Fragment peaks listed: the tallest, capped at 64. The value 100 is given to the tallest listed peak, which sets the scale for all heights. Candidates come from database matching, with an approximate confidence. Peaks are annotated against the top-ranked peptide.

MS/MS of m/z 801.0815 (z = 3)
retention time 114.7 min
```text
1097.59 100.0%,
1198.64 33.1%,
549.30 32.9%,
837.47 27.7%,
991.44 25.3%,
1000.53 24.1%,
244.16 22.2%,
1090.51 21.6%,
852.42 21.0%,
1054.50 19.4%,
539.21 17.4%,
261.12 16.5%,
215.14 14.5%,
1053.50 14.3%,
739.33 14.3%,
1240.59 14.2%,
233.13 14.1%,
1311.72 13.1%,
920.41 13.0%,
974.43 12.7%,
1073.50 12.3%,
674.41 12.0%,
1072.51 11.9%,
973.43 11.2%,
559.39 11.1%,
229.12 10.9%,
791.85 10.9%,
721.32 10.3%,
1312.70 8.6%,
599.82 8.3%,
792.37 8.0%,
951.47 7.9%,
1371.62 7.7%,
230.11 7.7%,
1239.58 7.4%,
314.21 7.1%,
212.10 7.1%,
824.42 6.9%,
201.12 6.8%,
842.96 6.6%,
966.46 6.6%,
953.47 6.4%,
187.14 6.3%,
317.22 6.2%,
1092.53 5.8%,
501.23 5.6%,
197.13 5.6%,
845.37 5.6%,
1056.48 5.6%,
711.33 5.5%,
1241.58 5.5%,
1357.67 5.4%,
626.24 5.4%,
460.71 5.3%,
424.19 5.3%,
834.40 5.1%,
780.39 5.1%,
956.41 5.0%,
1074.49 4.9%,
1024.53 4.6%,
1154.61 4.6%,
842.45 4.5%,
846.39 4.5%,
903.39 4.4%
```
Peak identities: 187.14 [int IT-CO], 197.13 [int IT-H2O], 201.12 [a2], 215.14 [int IT], 229.12 [b2], 233.13 [int PY-CO], 261.12 [int PY], 314.21 [int VIT], 424.19 [int PYY], 501.23 [b5], 539.21 [int PYYD], 549.30 [y9(2+)], 559.39 [y5], 599.82 [y10(2+)], 626.24 [int PYYDS], 674.41 [y6], 739.33 [int PYYDSL], 837.47 [y7], 845.37 [b8-H2O], 903.39 [b9-NH3], 920.41 [b9], 973.43 [b10-H2O], 974.43 [b10-NH3], 991.44 [b10], 1000.53 [y8], 1072.51 [b11-H2O], 1073.50 [b11-NH3], 1090.51 [b11], 1097.59 [y9], 1198.64 [y10], 1311.72 [y11]
Best match: LDTGNSFQGAVITPYYDSLLVK (0.99)
Mods: none | Molecular formula: C110H169N25O35 | Theoretical neutral mass: 2400.2213 Da | Intensity explained: 65% | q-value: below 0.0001 | From protein: Pyruvate carboxylase (BATR1942_05205, A0ABM5LVT0) | Residues whose order the peaks leave open: L1-D2, T3-N5, S6-G9, S18-K22

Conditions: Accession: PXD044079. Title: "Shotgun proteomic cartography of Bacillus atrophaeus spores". The specimen is from Bacillus atrophaeus ATCC 9372. Experimental condition: strain: ATCC 9372; material: spores; extract: SDS-PAGE single band, trypsin digest. The peptides result from digestion with trypsin. Acquisition was done on Q Exactive HF.